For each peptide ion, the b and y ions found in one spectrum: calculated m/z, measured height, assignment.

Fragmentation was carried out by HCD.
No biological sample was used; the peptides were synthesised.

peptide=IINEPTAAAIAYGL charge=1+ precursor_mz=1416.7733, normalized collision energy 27
189.12 2 "y2"
227.18 21 "b2"
341.22 31 "b3"
352.19 28 "y3"
423.22 26 "y4"
470.26 121 "b4"
536.31 26 "y5"
607.34 33 "y6"
668.36 57 "b6"
678.38 35 "y7"
739.40 263 "b7"
749.42 48 "y8"
810.44 501 "b8"
881.47 999 "b9"
947.52 266 "y10"
994.56 572 "b10"
1065.59 471 "b11"
1076.56 18 "y11"
1190.61 21 "y12"
1228.66 245 "b12"
1285.68 86 "b13"

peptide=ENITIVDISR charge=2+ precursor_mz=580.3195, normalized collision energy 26
175.12 17 "y1"
244.09 487 "b2"
262.15 66 "y2"
351.71 11 "y6²⁺"
357.18 122 "b3"
375.24 112 "y3"
402.23 23 "y7²⁺"
458.22 70 "b4"
458.78 17 "y8²⁺"
490.26 304 "y4"
571.31 59 "b5"
589.33 909 "y5"
670.38 9 "b6"
702.41 549 "y6"
803.46 999 "y7"
916.55 235 "y8"
1030.59 5 "y9"

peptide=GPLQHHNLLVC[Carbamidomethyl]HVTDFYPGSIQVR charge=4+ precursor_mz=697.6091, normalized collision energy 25
155.08 36 "b2"
175.12 12 "y1"
268.17 9 "b3"
274.19 11 "y2"
301.68 4 "y5²⁺"
378.72 999 "y7²⁺"
392.70 7 "b7²⁺"
396.22 5 "b4"
402.25 41 "y3"
449.24 23 "b8²⁺"
460.25 54 "y8²⁺"
469.58 15 "b12³⁺"
502.60 17 "b13³⁺"
505.78 28 "b9²⁺"
515.33 33 "y4"
533.28 6 "b5"
536.28 18 "b14³⁺"
555.31 6 "b10²⁺"
574.62 153 "b15³⁺"
602.36 63 "y5"
623.65 120 "b16³⁺"
630.99 5 "y16³⁺"
635.33 7 "b11²⁺"
641.82 4 "y11²⁺"
659.38 191 "y6"
668.68 56 "y17³⁺"
670.34 34 "b6"
678.00 30 "b17³⁺"
703.86 24 "b12²⁺"
752.38 9 "y19³⁺"
753.39 43 "b13²⁺"
756.44 661 "y7"
803.92 9 "b14²⁺"
839.90 5 "y14²⁺"
861.43 152 "b15²⁺"
889.44 8 "y15²⁺"
919.50 17 "y8"
934.96 416 "b16²⁺"
945.98 22 "y16²⁺"
1016.50 290 "b17²⁺"
1282.64 12 "y11"

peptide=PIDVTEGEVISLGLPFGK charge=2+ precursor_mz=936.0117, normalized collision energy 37
147.11 32 "y1"
204.13 226 "y2"
211.14 199 "b2"
326.17 999 "b3"
351.20 179 "y3"
425.24 145 "b4"
448.26 899 "y4"
526.29 47 "b5"
561.34 55 "y5"
618.36 134 "y6"
655.33 23 "b6"
731.45 40 "y7"
818.48 91 "y8"
841.39 49 "b8"
931.56 35 "y9"
940.46 31 "b9"
1030.63 17 "y10"
1216.69 22 "y12"
1345.74 12 "y13"
1446.78 16 "y14"